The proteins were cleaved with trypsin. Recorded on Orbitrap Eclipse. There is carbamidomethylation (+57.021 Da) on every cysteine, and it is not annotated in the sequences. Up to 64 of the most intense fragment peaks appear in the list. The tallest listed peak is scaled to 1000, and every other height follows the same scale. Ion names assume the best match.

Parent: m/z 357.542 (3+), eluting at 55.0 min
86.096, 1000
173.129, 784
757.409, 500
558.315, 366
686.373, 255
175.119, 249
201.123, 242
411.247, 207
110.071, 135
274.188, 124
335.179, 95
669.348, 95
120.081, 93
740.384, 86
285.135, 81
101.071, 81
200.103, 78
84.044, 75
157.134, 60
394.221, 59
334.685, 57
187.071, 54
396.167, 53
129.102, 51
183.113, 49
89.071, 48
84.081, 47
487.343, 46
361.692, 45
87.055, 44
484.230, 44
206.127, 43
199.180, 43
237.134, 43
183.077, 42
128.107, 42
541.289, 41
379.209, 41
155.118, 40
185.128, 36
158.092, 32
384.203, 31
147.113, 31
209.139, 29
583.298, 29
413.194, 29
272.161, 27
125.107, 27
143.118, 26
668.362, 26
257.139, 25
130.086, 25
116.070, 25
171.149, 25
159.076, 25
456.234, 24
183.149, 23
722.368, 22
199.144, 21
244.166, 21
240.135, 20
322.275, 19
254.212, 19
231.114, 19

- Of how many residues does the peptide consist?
  Number of residues: 9.

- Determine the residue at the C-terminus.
  Residue: arginine (R).

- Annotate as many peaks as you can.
  - 175.12: y1+
- 274.19: y2+
- 411.25: y3+
- 206.13: y3++
- 558.32: y4+
- 686.37: y5+
- 757.41: y6+
- 379.21: y6++
- 201.12: b2+
- 158.09: y1-NH3+
- 394.22: y3-NH3+
- 541.29: y4-NH3+
- 669.35: y5-NH3+
- 335.18: y5-NH3++
- 740.38: y6-NH3+
- 183.11: b2-H2O+
- 173.13: a2+
- 157.13: internal-LA-CO
- 185.13: internal-LA
- 200.10: internal-AQ
- 209.14: internal-HV-CO
- 237.13: internal-HV
- 257.14: internal-FH-CO
- 272.16: internal-SLA
- 285.14: internal-FH
- 384.20: internal-FHV
- 413.19: internal-QFH
- 484.23: internal-AQFH
- 84.04: immonium Q-NH3
- 86.10: immonium L/I
- 101.07: immonium Q
- 110.07: immonium H
- 120.08: immonium F

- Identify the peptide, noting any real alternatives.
  - LSLAQFHVR [99%]

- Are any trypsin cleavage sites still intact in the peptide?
  None present.

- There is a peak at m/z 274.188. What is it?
  At m/z 274.188: y2+, corresponding to the last 2 residues (VR), charge 1+.

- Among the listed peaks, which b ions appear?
  b2.

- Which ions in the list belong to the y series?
  y1, y2, y3, y4, y5 and y6.